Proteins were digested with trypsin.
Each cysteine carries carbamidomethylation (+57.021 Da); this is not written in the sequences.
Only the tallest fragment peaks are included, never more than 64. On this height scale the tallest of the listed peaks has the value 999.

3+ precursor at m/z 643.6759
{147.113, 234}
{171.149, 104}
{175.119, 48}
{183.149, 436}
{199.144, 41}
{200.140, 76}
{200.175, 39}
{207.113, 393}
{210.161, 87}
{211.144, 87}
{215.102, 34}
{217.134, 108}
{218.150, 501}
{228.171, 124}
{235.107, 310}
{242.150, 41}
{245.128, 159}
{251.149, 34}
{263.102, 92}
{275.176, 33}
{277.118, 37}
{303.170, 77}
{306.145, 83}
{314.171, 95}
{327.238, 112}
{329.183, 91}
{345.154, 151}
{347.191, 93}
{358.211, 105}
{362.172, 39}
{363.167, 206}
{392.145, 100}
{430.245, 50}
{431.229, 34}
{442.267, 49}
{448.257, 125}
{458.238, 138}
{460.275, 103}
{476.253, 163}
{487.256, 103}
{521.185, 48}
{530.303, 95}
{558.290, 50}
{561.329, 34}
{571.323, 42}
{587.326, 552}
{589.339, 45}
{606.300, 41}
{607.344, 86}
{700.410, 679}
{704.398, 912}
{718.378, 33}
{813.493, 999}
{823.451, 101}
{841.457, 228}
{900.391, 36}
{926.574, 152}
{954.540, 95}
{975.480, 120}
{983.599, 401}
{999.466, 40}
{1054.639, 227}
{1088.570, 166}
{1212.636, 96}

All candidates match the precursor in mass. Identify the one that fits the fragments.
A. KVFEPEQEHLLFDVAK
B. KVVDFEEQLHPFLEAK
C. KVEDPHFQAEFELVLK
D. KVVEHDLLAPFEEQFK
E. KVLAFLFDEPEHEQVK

Candidate B.

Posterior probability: 99%
Explained peaks: y_6 704.398, y_2 218.150, y_1 147.113, y_7 841.457, b_9 1088.570, b_2 228.171, b_8 975.480, b_3 327.238, int PFL 358.211, y_4 460.275, int PFLE 487.256, y_7-H2O 823.451, int DFE 392.145, int VVD 314.171, y_8 954.540, y_3 347.191, y_3-H2O 329.183, b_2-H2O 210.161, b_2-NH3 211.144, y_5 607.344, y_2-H2O 200.140, int PFLEA 558.290, b_4 442.267, int DFEE 521.185, b_5 589.339, b_5-H2O 571.323, a_2 200.175, int VDF 362.172, b_6 718.378